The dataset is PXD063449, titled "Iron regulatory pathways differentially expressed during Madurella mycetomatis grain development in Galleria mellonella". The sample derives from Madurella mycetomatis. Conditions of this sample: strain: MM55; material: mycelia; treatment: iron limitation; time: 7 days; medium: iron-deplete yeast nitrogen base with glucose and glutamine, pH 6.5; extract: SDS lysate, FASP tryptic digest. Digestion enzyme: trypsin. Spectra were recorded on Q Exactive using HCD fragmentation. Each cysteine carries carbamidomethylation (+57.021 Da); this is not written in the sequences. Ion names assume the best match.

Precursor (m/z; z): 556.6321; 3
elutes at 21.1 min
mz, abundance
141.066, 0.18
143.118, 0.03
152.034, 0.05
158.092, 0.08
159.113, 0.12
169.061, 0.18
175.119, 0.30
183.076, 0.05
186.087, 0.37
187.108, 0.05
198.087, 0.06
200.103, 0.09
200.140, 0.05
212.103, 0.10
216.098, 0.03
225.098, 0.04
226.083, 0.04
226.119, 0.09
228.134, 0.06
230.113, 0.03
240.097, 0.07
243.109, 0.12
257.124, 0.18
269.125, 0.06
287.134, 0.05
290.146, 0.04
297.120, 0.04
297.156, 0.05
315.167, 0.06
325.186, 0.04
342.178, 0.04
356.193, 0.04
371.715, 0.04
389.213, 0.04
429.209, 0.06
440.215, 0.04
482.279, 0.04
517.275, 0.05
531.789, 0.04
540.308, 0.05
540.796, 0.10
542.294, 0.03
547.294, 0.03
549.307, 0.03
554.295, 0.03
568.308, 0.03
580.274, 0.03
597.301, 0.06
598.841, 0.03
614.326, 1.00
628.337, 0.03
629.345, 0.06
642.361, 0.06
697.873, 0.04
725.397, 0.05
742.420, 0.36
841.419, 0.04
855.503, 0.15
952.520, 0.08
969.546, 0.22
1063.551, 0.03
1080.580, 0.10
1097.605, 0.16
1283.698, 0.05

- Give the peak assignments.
  y1 at 175.119 | y2 at 290.146 | y3 at 389.213 | y4 at 517.275 | y5 at 614.326 | y6 at 742.420 | y6++ at 371.715 | y7 at 855.503 | y8 at 969.546 | y9 at 1097.605 | y9++ at 549.307 | y10++ at 598.841 | y11 at 1283.698 | y11++ at 642.361 | b2 at 186.087 | b3 at 257.124 | y5-NH3 at 597.301 | y6-NH3 at 725.397 | y8-NH3 at 952.520 | y9-NH3 at 1080.580 | y9-NH3++ at 540.796 | y12-NH3++ at 697.873 | b2-NH3 at 169.061 | b3-NH3 at 240.097 | a2 at 158.092 | internal SV-CO at 159.113 | internal SV at 187.108 | internal QS-H2O at 198.087 | internal AQ at 200.103 | internal VQ-CO at 200.140 | internal QS at 216.098 | internal PQ at 226.119 | internal VQ at 228.134 | internal QN at 243.109 | internal AQS-H2O at 269.125 | internal AQS at 287.134 | internal QSV-H2O at 297.156 | internal QSV at 315.167 | internal PQV at 325.186 | internal VQN at 342.178 | internal QNI at 356.193 | internal SVQN at 429.209 | internal PQVD at 440.215

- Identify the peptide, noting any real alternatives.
  ANAQSVQNIKPQVDR
Conf.: very high, 99%

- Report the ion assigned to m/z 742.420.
  That peak, m/z 742.420, is y6: the last 6 residues (KPQVDR), charge 1+.

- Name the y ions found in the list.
  y1, y2, y3, y4, y5, y6, y7, y8, y9, y10 and y11.

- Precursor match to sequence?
  -0.4 ppm, based on a calculated m/z of 556.6323.